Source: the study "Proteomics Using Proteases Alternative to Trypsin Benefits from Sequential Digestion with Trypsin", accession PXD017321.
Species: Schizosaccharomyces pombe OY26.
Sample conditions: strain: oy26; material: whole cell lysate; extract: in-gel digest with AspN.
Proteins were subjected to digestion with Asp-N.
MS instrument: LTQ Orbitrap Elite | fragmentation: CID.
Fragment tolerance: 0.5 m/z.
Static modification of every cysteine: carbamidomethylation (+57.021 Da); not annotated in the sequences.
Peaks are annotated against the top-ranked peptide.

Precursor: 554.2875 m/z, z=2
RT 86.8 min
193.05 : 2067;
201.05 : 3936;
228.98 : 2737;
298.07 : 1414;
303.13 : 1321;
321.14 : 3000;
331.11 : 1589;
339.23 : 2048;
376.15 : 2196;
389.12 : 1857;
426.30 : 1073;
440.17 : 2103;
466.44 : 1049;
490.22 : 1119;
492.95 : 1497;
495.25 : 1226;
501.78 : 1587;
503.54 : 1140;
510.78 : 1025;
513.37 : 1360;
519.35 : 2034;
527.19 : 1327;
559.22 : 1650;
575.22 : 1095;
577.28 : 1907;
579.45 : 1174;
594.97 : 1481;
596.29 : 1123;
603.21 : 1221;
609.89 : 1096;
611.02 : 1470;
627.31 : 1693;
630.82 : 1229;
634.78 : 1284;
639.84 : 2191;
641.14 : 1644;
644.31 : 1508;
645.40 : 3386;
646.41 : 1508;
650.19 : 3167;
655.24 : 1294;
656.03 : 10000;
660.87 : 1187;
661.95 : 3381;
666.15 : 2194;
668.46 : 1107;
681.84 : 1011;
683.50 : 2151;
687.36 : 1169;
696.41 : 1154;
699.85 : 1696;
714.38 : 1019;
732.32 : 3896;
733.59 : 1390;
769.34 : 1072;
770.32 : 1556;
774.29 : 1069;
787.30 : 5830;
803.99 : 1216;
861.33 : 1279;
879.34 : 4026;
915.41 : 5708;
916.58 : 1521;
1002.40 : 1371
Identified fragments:
193.05 y2
321.14 y3
645.40 y6
732.32 y7
879.34 y8
440.17 y8 2+
228.98 b2
376.15 b3
577.28 b5
787.30 b7
915.41 b8
1002.40 b9
303.13 y3-H2O
627.31 y6-H2O
714.38 y7-H2O
559.22 b5-H2O
769.34 b7-H2O
770.32 b7-NH3
201.05 a2
646.41 y6 iso1
916.58 b8 iso1
Possible peptides:
#1 DLFSNPIKSS (0.99)
Modified residues: none | Elemental formula: C49H78N12O17 | Precursor error: -0.3 ppm | Cleavages seen: 7 of 9 | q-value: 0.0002 | Measured neutral mass: 1106.560 Da | Order not shown by the fragments: D1-L2, P6-I7